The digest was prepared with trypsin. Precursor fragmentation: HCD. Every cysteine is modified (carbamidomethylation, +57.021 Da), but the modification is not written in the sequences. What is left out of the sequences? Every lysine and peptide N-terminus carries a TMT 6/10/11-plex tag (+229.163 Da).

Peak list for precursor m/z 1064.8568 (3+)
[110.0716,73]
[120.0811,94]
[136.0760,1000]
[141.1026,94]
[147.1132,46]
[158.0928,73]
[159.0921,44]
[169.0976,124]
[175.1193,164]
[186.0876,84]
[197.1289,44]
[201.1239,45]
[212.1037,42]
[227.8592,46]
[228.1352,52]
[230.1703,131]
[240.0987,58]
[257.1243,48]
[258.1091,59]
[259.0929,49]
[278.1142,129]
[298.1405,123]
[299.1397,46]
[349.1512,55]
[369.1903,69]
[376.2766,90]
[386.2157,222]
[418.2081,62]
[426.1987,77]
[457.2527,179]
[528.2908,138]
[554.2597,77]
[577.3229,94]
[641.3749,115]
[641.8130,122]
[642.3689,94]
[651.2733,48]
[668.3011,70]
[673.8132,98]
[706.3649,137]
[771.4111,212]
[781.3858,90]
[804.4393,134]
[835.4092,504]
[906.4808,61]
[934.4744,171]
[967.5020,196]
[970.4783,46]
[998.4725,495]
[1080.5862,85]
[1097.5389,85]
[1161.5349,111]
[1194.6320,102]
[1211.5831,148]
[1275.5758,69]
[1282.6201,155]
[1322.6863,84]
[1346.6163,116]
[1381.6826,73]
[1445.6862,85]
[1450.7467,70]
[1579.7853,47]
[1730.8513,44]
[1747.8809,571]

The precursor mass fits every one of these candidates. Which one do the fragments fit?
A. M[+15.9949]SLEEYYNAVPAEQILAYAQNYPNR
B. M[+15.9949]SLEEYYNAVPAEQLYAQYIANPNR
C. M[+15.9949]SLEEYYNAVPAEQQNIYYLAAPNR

Answer: C, M[+15.9949]SLEEYYNAVPAEQQNIYYLAAPNR.

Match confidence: very strong
What each peak is: 136.08 -> imm Y, 141.10 -> int. PA-CO, 158.09 -> y1-NH3, 169.10 -> int. PA, 175.12 -> y1, 186.09 -> int. NA, 197.13 -> int. VP, 201.12 -> int. SL, 212.10 -> int. PN, 228.14 -> int. NI, 230.17 -> tag ion, 240.10 -> int. EQ-H2O, 257.12 -> int. QQ, 258.11 -> int. EQ, 259.09 -> int. EE, 278.11 -> int. YN, 298.14 -> int. PAE, 349.15 -> int. YNA, 369.19 -> y3-NH3, 386.22 -> y3, 426.20 -> int. PAEQ, 457.25 -> y4, 528.29 -> y5, 554.26 -> int. NIYY, 577.32 -> b3, 641.37 -> y6, 642.37 -> b4-CH4SO, 668.30 -> int. PAEQQN, 706.36 -> b4, 771.41 -> b5-CH4SO, 781.39 -> y13-H2O++, 804.44 -> y7, 835.41 -> b5, 934.47 -> b6-CH4SO, 967.50 -> y8, 970.48 -> a6, 998.47 -> b6, 1080.59 -> y9, 1097.54 -> b7-CH4SO, 1161.53 -> b7, 1194.63 -> y10, 1211.58 -> b8-CH4SO, 1275.58 -> b8, 1282.62 -> b9-CH4SO, 1322.69 -> y11, 1346.62 -> b9, 1381.68 -> b10-CH4SO, 1445.69 -> b10, 1450.75 -> y12, 1579.79 -> y13, 1730.85 -> y15-NH3, 1747.88 -> y15